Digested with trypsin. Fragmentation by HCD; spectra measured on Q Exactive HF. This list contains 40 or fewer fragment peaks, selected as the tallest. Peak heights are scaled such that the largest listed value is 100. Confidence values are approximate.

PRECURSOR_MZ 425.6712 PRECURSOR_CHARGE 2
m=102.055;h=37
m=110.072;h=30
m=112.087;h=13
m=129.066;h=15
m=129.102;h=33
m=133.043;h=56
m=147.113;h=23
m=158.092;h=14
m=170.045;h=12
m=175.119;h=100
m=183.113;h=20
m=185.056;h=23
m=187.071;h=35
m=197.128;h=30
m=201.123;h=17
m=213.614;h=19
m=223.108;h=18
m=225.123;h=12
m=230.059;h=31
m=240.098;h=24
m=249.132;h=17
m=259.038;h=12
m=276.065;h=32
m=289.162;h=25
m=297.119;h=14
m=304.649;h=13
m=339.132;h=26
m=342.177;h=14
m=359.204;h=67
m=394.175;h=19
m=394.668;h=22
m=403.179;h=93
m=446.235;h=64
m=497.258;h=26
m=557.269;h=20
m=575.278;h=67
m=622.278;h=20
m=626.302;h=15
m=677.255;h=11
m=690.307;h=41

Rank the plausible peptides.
{"C[+57.0215]DESPSR": 0.99}

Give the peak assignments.
102.055 [Imm-E], 112.087 [Imm-R-NH3], 133.043 [a1], 158.092 [y1-NH3], 175.119 [y1], 276.065 [b2], 342.177 [y3-NH3], 359.204 [y3], 446.235 [y4], 557.269 [y5-H2O], 575.278 [y5], 690.307 [y6]

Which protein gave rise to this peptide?
GTP-binding protein Di-Ras2 (DIRAS2, Q96HU8), residues 123 to 129.

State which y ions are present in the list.
y1, y3, y4, y5 and y6.

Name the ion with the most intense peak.
m/z 175.119, ion y1, the last residue (R), charge 1+.